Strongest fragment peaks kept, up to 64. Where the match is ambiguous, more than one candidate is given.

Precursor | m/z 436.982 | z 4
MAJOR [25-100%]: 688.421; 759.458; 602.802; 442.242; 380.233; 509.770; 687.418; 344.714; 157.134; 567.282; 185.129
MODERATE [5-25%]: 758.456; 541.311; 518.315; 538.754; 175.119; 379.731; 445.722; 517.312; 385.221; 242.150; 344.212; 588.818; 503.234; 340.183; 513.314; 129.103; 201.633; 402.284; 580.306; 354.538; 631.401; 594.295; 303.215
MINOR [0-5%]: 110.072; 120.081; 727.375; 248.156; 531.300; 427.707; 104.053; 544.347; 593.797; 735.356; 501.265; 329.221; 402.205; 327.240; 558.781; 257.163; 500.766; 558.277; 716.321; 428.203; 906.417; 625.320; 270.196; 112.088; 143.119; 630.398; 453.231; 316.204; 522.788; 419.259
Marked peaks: {"y2 +RK": 303.22, "y7++": 453.23, "y8++ +L": 509.77, "y8+++": 340.18, "y9++ +D": 567.28, "y10++ +A": 602.80, "y10+++": 402.21, "b2 +RI": 270.20, "b3 +D": 385.22, "b4 +G": 442.24, "b5 +V": 541.31, "b7 +AD": 727.38, "y1-H2O": 129.10, "y8-H2O++": 500.77, "y9-H2O++": 558.28, "y10-H2O++": 593.80, "a5": 513.31, "Imm-R-NH3": 112.09, "y8-H2O++ isotope": 501.27, "y9-H2O++ isotope": 558.78}
Suggested sequence: RIDGVADLRDESDRK (0.99)
Modifications: none | Formula: C70H121N25O27 | Theoretical neutral mass: 1743.8864 Da | Explained intensity: 31% | Bond coverage: 8 of 14 | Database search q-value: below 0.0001 | Source protein: DNA gyrase subunit A (gyrA, Q72G56) | Taxon: Nitratidesulfovibrio vulgaris | Neutral mass: 1743.899 Da | Order not shown by the fragments: R1-I2, R9-D13, R14-K15
Another precursor seems to contribute: IAGLDVKR, 2+, precursor 436.27. Ions: y1 175.12, b2 185.13, b3 242.15, y3 402.28, y4 517.31, y5 630.40, y6 687.42, y7 758.46

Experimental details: Species in the dataset: Nitratidesulfovibrio vulgaris str. Hildenborough and Methanococcus maripaludis S2. The study examines how membrane proteins change when the methanogenic archaeon Methanococcus maripaludis grows in syntrophic coculture with the bacterium Desulfovibrio vulgaris. Monocultures of each partner and cocultures were grown anaerobically in CCMA medium to stationary phase, in 5 biological replicates each, and analysed by label-free proteomics. Sample details: material: whole cells; medium: CCMA medium, anaerobic, 37 °C; time: stationary phase. Peptides were produced with trypsin as the protease. The mass spectrometer used was Orbitrap Exploris 480, with HCD as the fragmentation method.